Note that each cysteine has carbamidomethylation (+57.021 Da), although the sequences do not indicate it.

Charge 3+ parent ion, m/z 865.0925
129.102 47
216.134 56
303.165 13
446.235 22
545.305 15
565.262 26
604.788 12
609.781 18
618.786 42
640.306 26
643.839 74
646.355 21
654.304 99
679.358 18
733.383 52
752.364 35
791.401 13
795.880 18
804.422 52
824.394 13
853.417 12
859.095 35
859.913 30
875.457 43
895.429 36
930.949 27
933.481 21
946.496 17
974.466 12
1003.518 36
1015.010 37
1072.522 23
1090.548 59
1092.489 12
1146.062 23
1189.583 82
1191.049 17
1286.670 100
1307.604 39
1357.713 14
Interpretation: SKSFDYGNLSHAPVSGAAASTVSPSR (near certain, 99%)
PTMs: none
Formula: C111H173N33O39
Theoretical neutral mass: 2592.2568 Da
Precursor mass error: -0.5 ppm
Explained intensity: 91%
Backbone bonds with an ion: 17 of 25
Precursor neutral mass: 2592.256 Da
Order taken from the database: S1-K2, G7-L9, S10-H11, P13-V14, S23-R26
Peak labels: 1286.67: y14, 654.30: b12 2+, 1189.58: y24 2+, 643.84: y14 2+, 1090.55: y12, 216.13: b2, 733.38: y7, 804.42: y8, 875.46: y9, 618.79: b11 2+, 1307.60: b12, 1015.01: y21 2+, 1003.52: y11, 895.43: b18 2+, 752.36: b14 2+, 859.10: precursor-H2O 3+, 859.91: b17 2+, 930.95: b19 2+, 565.26: b5, 1072.52: y22 2+, 1146.06: y23 2+, 446.24: y4, 646.36: y6, 933.48: y20 2+, 795.88: b15 2+, 679.36: y15 2+, 609.78: b11-H2O 2+, 946.50: y10, 545.31: y5, 1357.71: y15, 303.17: b3, 791.40: y17 2+, 824.39: b16 2+, 974.47: b20 2+

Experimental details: The spectra were recorded with HCD fragmentation. Sample: chemically synthesised peptides.